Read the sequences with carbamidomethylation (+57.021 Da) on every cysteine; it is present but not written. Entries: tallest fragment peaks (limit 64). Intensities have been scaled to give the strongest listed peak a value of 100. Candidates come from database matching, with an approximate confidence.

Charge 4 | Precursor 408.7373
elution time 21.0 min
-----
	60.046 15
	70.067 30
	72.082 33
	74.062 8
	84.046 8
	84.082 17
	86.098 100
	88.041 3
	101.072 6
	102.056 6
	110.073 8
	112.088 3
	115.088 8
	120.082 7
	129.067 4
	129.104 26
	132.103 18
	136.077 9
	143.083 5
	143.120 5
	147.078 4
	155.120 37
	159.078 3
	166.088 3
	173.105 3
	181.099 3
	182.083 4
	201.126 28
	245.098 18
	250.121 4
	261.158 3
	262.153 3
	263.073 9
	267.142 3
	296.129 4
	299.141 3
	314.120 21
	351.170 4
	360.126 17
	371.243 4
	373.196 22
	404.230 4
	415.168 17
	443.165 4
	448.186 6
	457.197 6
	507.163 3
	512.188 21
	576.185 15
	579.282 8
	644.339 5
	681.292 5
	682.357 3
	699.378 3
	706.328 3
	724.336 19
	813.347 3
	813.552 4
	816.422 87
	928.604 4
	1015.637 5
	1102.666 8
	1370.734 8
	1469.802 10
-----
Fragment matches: 60.046 a1; 72.082 immonium V; 84.082 immonium K-NH3; 86.098 immonium L/I; 88.041 immonium D; 112.088 immonium R-NH3; 132.103 y1; 147.078 a2; 299.141 b4-H2O; 404.230 p-H2O^4; 928.604 y8; 1015.637 y9; 1102.666 y10
Putative peptide: SSAAAAASSDGKIKRVL, 0.90
Elemental formula: C68H122N22O24
Theoretical neutral mass: 1630.9002 Da
Mass error: +12.1 ppm
Intensity explained: 28%
Bonds covered: 4 of 16
Source protein: Mitogen-activated protein kinase (DVH24_019945, A0A498I537)
Organism: Malus domestica
Residues whose order the peaks leave open: S1-A7, D10-V16

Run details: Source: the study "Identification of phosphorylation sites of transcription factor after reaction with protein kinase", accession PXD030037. The specimen is from Malus domestica. The study asks whether the apple kinase MdMPK4 phosphorylates the transcription factor MdERF17, which contributes to chlorophyll degradation in fruit peel. An in vitro kinase assay was run and the reaction product was analysed by LC-MS/MS to map phosphorylation sites. Protease used: chymotrypsin. The mass spectrometer was Q Exactive.